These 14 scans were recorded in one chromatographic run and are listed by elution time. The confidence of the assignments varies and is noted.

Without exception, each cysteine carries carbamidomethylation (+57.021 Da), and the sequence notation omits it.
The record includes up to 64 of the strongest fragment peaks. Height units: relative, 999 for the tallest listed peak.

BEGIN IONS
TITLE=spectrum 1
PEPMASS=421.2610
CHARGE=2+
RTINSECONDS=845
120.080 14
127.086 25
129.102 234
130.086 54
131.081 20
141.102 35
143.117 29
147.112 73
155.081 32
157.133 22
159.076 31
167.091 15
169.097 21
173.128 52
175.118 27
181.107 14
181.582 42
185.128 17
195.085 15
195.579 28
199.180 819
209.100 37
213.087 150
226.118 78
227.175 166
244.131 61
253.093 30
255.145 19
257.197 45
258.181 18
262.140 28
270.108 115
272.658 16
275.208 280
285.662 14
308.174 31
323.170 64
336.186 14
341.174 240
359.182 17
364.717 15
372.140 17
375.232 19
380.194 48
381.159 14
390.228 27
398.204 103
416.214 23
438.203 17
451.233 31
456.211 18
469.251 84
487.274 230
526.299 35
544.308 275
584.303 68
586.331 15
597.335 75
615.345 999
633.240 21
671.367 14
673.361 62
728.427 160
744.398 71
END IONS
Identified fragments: 127.086 -> internal GP-CO, 129.102 -> y1-H2O, 130.086 -> y1-NH3, 147.112 -> y1, 155.081 -> internal GP, 157.133 -> internal IA-CO, 185.128 -> internal IA, 199.180 -> a2, 213.087 -> internal PD, 226.118 -> internal AGP, 227.175 -> b2, 244.131 -> internal DK, 257.197 -> y2-H2O, 258.181 -> y2-NH3, 270.108 -> internal GPD, 272.658 -> y5++, 275.208 -> y2, 308.174 -> y6++, 364.717 -> y7++, 398.204 -> internal GPDK, 526.299 -> y5-H2O, 544.308 -> y5, 597.335 -> y6-H2O, 615.345 -> y6, 728.427 -> y7
Putative peptide: LIAGPDKK, probability 99%
Formula: C38H68N10O11
Intensity explained: 71%
Protein's organism: Mus musculus
Stretches of unproven order: G4-D6

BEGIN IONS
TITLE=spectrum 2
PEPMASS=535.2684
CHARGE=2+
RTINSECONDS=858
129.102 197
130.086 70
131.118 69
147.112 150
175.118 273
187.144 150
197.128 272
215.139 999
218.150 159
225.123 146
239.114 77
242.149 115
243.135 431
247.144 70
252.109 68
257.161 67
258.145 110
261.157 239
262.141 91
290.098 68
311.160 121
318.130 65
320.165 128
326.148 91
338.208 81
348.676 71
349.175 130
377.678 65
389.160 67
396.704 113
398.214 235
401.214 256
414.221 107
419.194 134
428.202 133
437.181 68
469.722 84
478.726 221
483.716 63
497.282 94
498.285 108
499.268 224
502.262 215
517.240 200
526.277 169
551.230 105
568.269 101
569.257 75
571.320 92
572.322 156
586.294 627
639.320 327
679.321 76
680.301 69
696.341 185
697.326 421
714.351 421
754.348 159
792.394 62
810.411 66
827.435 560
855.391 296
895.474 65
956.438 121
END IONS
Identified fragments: 175.118 -> y1, 187.144 -> a2, 197.128 -> b2-H2O, 215.139 -> b2, 311.160 -> y5-H2O++, 318.130 -> internal TTD, 320.165 -> y5++, 377.678 -> y6++, 401.214 -> y3, 419.194 -> y7-H2O++, 428.202 -> y7++, 469.722 -> y8-H2O++, 478.726 -> y8++, 502.262 -> y4, 568.269 -> b5, 639.320 -> y5, 754.348 -> y6, 855.391 -> y7, 956.438 -> y8
Putative peptide: LTTDHTPER, probability 99%
Formula: C44H72N14O17
Intensity explained: 37%
Protein's organism: Mus musculus
Stretches of unproven order: P7-E8

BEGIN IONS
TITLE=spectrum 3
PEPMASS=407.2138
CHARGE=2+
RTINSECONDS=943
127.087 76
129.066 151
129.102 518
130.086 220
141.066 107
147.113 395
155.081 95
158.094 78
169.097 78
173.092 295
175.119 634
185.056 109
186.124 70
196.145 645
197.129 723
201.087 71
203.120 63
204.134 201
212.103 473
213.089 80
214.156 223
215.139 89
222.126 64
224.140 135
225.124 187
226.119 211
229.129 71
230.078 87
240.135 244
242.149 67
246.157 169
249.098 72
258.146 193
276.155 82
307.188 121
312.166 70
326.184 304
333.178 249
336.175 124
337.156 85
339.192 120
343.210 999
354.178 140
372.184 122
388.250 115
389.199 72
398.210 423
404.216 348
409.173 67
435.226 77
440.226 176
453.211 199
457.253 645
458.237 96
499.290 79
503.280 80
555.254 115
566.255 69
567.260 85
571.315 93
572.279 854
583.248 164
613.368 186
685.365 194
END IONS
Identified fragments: 158.094 -> y1-NH3, 169.097 -> internal PA, 175.119 -> y1, 212.103 -> internal NP, 214.156 -> a2, 224.140 -> b2-H2O, 225.124 -> b2-NH3, 229.129 -> y4++, 230.078 -> internal DN, 242.149 -> b2, 246.157 -> y2, 326.184 -> y3-NH3, 343.210 -> y3, 398.210 -> precursor-H2O++, 440.226 -> y4-NH3, 453.211 -> b4-H2O, 457.253 -> y4, 555.254 -> y5-NH3, 572.279 -> y5, 685.365 -> y6
Putative peptide: QLDNPAR, probability 99%
Formula: C33H56N12O12
Intensity explained: 45%
Protein's organism: Mus musculus
Stretches of unproven order: none

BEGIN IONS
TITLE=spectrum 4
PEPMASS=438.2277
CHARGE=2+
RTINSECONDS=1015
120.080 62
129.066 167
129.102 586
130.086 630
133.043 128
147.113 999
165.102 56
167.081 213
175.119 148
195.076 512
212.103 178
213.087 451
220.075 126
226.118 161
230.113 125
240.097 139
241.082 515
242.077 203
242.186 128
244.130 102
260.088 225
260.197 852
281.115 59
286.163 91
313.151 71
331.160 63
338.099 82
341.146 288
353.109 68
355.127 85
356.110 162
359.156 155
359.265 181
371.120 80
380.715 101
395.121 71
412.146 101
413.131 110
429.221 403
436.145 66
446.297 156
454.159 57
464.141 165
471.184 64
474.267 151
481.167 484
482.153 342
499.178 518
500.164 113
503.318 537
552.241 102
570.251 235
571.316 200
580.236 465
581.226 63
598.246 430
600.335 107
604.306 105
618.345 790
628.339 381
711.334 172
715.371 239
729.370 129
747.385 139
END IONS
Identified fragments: 129.102 -> y1-H2O, 130.086 -> y1-NH3, 147.113 -> y1, 226.118 -> internal GSV-H2O, 230.113 -> a2, 240.097 -> b2-H2O, 241.082 -> b2-NH3, 242.077 -> internal DGS-H2O, 242.186 -> y2-H2O, 244.130 -> internal GSV, 260.088 -> internal DGS, 260.197 -> y2, 355.127 -> b3-H2O, 356.110 -> b3-NH3, 359.156 -> internal DGSV, 359.265 -> y3, 412.146 -> b4-H2O, 413.131 -> b4-NH3, 429.221 -> precursor-H2O++, 446.297 -> y4, 499.178 -> b5-H2O, 500.164 -> b5-NH3, 503.318 -> y5, 598.246 -> b6-H2O, 600.335 -> y6-H2O, 618.345 -> y6, 711.334 -> b7-H2O, 729.370 -> y7-H2O, 747.385 -> y7
Putative peptide: QEDGSVLK, probability 99%
Formula: C36H62N10O15
Intensity explained: 59%
Protein's organism: Mus musculus
Stretches of unproven order: none
Probably mixed in: CSGPGLER, 2+, precursor 438.21. Ions: 175.119 -> y1, 474.267 -> y4, 571.316 -> y5, 628.339 -> y6, 715.371 -> y7

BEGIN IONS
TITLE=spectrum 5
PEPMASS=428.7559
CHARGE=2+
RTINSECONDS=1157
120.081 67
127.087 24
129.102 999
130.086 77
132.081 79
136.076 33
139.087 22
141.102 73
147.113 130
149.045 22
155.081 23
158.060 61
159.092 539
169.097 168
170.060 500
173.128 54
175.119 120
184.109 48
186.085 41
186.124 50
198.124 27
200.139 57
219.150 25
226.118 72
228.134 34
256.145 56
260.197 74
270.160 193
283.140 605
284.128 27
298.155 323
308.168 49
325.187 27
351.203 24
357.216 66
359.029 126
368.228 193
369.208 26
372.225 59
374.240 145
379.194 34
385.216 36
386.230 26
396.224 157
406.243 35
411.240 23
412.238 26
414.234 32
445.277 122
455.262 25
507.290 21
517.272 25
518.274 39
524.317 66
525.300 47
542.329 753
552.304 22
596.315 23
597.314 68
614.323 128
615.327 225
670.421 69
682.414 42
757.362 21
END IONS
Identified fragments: 129.102 -> y1-H2O, 130.086 -> y1-NH3, 147.113 -> y1, 159.092 -> imm. W, 260.197 -> y2, 283.140 -> internal PAN, 298.155 -> b2-NH3, 357.216 -> y3-NH3, 374.240 -> y3, 396.224 -> internal PANL, 412.238 -> b3, 445.277 -> y4, 525.300 -> y5-NH3, 542.329 -> y5, 597.314 -> b5, 670.421 -> y6
Putative peptide: WKPANLK, probability 99%
Formula: C41H65N11O9
Intensity explained: 57%
Protein's organism: Mus musculus
Stretches of unproven order: none

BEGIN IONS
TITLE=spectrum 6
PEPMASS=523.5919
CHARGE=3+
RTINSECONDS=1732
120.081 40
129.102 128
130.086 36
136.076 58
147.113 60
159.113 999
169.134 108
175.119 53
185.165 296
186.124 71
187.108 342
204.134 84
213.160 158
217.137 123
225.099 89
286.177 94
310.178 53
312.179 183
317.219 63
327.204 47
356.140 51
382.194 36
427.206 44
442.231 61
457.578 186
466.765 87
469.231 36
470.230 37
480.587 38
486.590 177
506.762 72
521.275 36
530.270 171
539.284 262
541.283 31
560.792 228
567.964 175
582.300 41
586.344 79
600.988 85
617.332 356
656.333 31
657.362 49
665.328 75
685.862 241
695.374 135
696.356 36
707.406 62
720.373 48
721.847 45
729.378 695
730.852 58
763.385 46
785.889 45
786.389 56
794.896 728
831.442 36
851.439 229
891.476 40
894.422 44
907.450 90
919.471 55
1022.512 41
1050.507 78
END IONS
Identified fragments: 136.076 -> imm. Y, 175.119 -> y1, 217.137 -> a2, 312.179 -> y2, 382.194 -> b3, 427.206 -> y3
Putative peptide: MLHEYANGLLDHR, probability 90%
Formula: C68H105N21O20S
Intensity explained: 6%
Protein's organism: Mus musculus
Stretches of unproven order: M1-H3, E4-L10

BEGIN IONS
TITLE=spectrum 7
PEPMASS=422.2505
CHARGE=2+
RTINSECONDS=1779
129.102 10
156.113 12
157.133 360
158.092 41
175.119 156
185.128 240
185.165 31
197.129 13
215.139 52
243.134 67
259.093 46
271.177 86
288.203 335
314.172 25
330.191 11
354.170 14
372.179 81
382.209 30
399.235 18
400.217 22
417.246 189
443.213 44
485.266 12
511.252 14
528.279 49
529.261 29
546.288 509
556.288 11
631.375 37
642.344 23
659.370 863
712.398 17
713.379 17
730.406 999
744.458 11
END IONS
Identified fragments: 157.133 -> a2, 158.092 -> y1-NH3, 175.119 -> y1, 185.128 -> b2, 215.139 -> internal IE-CO, 243.134 -> internal IE, 259.093 -> internal EE, 271.177 -> y2-NH3, 288.203 -> y2, 314.172 -> internal AIE, 330.191 -> y5++, 372.179 -> internal IEE, 399.235 -> y3-H2O, 400.217 -> y3-NH3, 417.246 -> y3, 443.213 -> internal AIEE, 528.279 -> y4-H2O, 529.261 -> y4-NH3, 546.288 -> y4, 642.344 -> y5-NH3, 659.370 -> y5, 712.398 -> y6-H2O, 713.379 -> y6-NH3, 730.406 -> y6
Putative peptide: IAIEEIR, probability 99%
Formula: C37H66N10O12
Intensity explained: 96%
Stretches of unproven order: none

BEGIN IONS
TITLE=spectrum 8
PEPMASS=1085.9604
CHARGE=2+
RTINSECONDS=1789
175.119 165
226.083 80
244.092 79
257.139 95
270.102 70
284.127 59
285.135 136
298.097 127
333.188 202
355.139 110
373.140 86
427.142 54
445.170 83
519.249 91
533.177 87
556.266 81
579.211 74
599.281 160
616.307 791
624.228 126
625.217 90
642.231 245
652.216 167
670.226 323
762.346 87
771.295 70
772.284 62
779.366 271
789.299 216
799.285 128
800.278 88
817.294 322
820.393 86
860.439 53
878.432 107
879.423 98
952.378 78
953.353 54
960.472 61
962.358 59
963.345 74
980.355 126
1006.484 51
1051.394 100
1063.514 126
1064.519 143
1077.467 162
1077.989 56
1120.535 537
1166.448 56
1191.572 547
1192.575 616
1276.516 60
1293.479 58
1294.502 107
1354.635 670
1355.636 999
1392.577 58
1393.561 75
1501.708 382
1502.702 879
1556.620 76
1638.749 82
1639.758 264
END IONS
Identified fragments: 175.119 -> y1, 226.083 -> b2-H2O, 244.092 -> b2, 257.139 -> internal HF-CO, 270.102 -> internal CH-CO, 285.135 -> internal HF, 298.097 -> internal CH, 333.188 -> y3, 373.140 -> b3, 519.249 -> y5, 599.281 -> y6-NH3, 616.307 -> y6, 642.231 -> a5, 652.216 -> b5-H2O, 670.226 -> b5, 762.346 -> y7-NH3, 779.366 -> y7, 789.299 -> a6, 799.285 -> b6-H2O, 800.278 -> b6-NH3, 817.294 -> b6, 860.439 -> y8-H2O, 878.432 -> y8, 962.358 -> b7-H2O, 963.345 -> b7-NH3, 980.355 -> b7, 1006.484 -> y9, 1051.394 -> b8, 1063.514 -> y10, 1064.519 -> y10 isotope, 1077.467 -> precursor-NH3++, 1120.535 -> y11, 1191.572 -> y12, 1192.575 -> y12 isotope, 1293.479 -> b11, 1354.635 -> y13, 1355.636 -> y13 isotope, 1392.577 -> b12, 1501.708 -> y14, 1638.749 -> y15
Putative peptide: ENECHFYAGGQVYPGEASR, probability 90%
Formula: C93H131N27O32S
Intensity explained: 76%
Protein's organism: Mus musculus
Stretches of unproven order: E1-N2, G15-E16, A17-S18

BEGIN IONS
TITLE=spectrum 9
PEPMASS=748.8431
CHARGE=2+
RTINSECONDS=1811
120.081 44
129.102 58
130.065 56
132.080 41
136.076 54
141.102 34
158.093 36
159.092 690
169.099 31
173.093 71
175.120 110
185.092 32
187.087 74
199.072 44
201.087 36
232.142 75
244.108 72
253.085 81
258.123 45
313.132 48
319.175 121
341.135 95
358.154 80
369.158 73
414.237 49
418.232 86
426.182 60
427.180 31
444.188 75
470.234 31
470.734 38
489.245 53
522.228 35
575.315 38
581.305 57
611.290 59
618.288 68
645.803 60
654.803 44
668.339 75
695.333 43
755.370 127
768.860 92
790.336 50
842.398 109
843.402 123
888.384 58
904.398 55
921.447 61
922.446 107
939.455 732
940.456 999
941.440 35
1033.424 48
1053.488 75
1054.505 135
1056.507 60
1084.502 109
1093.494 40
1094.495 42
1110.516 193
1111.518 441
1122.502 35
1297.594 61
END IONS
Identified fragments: 136.076 -> imm. Y, 158.093 -> y1-NH3, 159.092 -> imm. W, 173.093 -> a2, 175.120 -> y1, 185.092 -> internal PS, 201.087 -> b2, 232.142 -> y2, 244.108 -> internal WG, 258.123 -> internal AW, 319.175 -> y3, 358.154 -> internal WGN, 369.158 -> b3-H2O, 426.182 -> b4-H2O, 444.188 -> b4, 470.234 -> y9++, 581.305 -> y5, 668.339 -> y6, 755.370 -> y7, 842.398 -> y8, 921.447 -> y9-H2O, 939.455 -> y9, 1053.488 -> y10, 1093.494 -> y11-NH3, 1094.495 -> y11-NH3 isotope, 1110.516 -> y11
Putative peptide: EAWGNPSSSYVSGR, probability 99%
Formula: C64H93N19O23
Intensity explained: 47%
Protein's organism: Mus musculus
Stretches of unproven order: E1-A2, Y10-V11

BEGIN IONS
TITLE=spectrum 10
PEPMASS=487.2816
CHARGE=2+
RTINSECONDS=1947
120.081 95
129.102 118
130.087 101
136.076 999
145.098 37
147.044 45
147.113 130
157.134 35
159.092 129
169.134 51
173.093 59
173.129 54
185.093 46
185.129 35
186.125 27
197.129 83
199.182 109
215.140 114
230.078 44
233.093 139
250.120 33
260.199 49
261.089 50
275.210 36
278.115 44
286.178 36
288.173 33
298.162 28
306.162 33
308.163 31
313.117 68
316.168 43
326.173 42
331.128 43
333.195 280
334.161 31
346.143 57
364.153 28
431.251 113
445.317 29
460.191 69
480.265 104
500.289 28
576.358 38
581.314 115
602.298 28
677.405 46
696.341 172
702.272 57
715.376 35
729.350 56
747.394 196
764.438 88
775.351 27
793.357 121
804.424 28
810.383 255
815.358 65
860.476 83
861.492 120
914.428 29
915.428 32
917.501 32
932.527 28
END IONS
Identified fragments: 129.102 -> y1-H2O, 130.087 -> y1-NH3, 147.113 -> y1, 199.182 -> a2, 215.140 -> y4-NH3++, 260.199 -> y2, 747.394 -> y7, 860.476 -> y8
Putative peptide: ILGEDSVLK, probability 90%
Formula: C43H76N10O15
Intensity explained: 17%
Stretches of unproven order: G3-V7

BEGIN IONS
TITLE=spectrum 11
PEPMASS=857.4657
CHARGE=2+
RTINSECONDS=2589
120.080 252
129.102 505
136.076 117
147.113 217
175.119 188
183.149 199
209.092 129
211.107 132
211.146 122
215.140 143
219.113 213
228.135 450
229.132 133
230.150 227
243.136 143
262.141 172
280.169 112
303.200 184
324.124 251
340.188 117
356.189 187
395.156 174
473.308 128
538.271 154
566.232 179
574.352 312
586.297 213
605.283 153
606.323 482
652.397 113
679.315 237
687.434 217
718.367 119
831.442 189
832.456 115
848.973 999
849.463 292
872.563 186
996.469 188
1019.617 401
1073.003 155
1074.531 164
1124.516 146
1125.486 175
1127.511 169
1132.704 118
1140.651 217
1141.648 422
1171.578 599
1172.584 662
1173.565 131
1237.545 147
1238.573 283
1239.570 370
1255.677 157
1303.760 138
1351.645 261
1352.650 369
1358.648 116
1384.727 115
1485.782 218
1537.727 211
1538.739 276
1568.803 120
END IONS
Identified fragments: 129.102 -> y1-H2O, 147.113 -> y1, 230.150 -> b2, 262.141 -> y2, 303.200 -> a3, 605.283 -> y5, 718.367 -> y6, 831.442 -> y7, 1140.651 -> y10
Putative peptide: TKTENPLVLIDEVDK, probability 90%
Formula: C75H128N18O27
Intensity explained: 13%
Protein's organism: Mus musculus
Stretches of unproven order: T1-K2, T3-N5, P6-V8, D11-V13

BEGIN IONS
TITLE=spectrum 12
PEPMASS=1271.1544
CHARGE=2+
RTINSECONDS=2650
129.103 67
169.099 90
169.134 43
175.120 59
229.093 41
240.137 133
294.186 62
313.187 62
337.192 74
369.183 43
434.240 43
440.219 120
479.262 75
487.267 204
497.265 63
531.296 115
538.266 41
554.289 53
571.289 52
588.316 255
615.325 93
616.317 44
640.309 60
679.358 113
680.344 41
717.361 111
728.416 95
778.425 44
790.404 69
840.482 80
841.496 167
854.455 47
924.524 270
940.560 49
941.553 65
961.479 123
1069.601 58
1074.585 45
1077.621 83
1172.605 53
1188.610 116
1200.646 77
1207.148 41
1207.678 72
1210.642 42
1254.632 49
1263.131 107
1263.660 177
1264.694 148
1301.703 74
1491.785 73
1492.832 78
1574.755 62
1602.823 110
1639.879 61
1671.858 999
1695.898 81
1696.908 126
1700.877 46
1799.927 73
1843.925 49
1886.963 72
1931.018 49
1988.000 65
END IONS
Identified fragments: 175.120 -> y1, 229.093 -> b3, 487.267 -> y4, 615.325 -> y5, 728.416 -> y6, 841.496 -> y7, 940.560 -> y8, 1077.621 -> y9, 1491.785 -> y14, 1695.898 -> y16, 1696.908 -> y16 isotope
Putative peptide: GGNVGINSFGFGGSNVHVILQPNTR, probability 90%
Formula: C111H173N35O34
Intensity explained: 17%
Protein's organism: Mus musculus
Stretches of unproven order: G1-N3, V4-F9, G10-F11, G12-V16, P22-T24

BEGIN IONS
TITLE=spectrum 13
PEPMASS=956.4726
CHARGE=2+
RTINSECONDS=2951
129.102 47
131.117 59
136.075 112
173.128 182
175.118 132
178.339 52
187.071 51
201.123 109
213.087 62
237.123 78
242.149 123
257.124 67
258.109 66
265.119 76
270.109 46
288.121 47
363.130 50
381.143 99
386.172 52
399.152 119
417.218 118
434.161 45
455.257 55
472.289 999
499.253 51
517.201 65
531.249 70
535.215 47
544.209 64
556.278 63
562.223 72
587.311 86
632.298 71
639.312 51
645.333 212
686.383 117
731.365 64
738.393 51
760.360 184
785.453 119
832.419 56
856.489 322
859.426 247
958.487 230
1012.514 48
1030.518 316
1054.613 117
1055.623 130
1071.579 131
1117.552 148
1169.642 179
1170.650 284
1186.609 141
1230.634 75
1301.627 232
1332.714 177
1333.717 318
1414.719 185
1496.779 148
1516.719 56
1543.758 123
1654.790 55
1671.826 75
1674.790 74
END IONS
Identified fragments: 136.075 -> imm. Y, 175.118 -> y1, 187.071 -> b2, 288.121 -> a3, 399.152 -> b4-H2O, 455.257 -> y4-NH3, 472.289 -> y4, 562.223 -> b5-H2O, 587.311 -> y5, 686.383 -> y6, 785.453 -> y7, 856.489 -> y8, 1054.613 -> y10, 1055.623 -> y10 isotope, 1169.642 -> y11, 1332.714 -> y12
Putative peptide: EGETYYDVVAVVDPVTR, probability 95%
Formula: C85H130N20O30
Intensity explained: 35%
Protein's organism: Mus musculus
Stretches of unproven order: E1-G2, E3-Y5, P14-T16

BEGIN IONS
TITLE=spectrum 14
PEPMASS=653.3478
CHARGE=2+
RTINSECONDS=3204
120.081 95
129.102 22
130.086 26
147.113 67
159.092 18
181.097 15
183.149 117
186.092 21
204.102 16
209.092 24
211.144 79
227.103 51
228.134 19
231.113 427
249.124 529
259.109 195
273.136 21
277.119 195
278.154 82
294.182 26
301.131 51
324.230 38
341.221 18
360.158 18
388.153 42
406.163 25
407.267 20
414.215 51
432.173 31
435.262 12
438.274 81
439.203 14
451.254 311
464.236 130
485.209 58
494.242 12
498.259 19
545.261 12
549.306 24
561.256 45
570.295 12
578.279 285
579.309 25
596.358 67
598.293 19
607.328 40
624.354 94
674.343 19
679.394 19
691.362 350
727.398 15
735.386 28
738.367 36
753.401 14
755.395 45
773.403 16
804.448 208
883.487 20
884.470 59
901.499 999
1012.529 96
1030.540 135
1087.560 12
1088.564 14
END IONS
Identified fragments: 120.081 -> imm. F, 129.102 -> y1-H2O, 130.086 -> y1-NH3, 147.113 -> y1, 294.182 -> y2, 301.131 -> b5++, 1012.529 -> b9
Putative peptide: KMDPEALQVFK, probability 50%
Probably mixed in: EFEPLLNWMK, 2+, precursor 653.83. Ions: 277.119 -> b2, 278.154 -> y2, 406.163 -> b3, 464.236 -> y3, 578.279 -> y4, 691.362 -> y5, 804.448 -> y6, 901.499 -> y7, 1030.540 -> y8

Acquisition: Species of origin: Mus musculus. The study asks how amino acids regulate ammonia removal and shows that SIRT4 removes lysine carbamylation from ornithine transcarbamylase (OTC K307) to inactivate it. These two runs are carbamyl-lysine-enriched peptide analyses of mouse liver, used to screen for carbamylated proteins. Conditions of this sample: material: liver; extract: carbamyl-lysine peptide immunoenrichment. Proteins were proteolysed with trypsin. Precursors were fragmented using HCD; instrument: Orbitrap Fusion Lumos.